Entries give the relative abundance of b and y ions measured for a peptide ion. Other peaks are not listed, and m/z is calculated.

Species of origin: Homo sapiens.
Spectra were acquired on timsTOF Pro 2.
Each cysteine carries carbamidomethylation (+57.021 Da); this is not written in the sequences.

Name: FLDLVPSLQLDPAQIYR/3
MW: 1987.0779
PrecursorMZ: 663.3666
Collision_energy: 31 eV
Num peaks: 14
376.187 336 b3
431.725 999 y7++
489.271 462 b4
579.325 231 y4
588.339 365 b5
650.362 386 y5
700.880 604 y12++
747.415 311 y6
750.414 416 y13++
772.424 361 b7
862.442 210 y7
864.470 348 y15++
975.526 382 y8
1013.567 38 b9

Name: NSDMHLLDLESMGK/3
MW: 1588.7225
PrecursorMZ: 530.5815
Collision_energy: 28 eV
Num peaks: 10
317.109 345 b3
422.207 999 y4
551.249 408 y5
637.318 578 y11++
694.831 587 y12++
738.347 367 y13++
779.360 246 y7
892.444 143 y8
1005.529 309 y9
1142.587 269 y10

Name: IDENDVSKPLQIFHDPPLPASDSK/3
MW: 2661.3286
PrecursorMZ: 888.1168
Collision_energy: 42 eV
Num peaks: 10
436.204 402 y4
604.294 937 y6
655.822 562 y12++
686.299 902 b6
818.920 62 b14++
876.434 999 b15++
911.483 812 y9
924.960 950 b16++
1026.510 506 y10
1030.028 291 b18++

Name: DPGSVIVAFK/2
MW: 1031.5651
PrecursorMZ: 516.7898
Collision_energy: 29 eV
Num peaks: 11
294.181 207 y2
357.140 269 b4
365.218 362 y3
464.287 472 y4
569.293 72 b6
577.371 307 y5
668.361 307 b7
676.439 365 y6
739.398 190 b8
763.471 610 y7
820.493 999 y8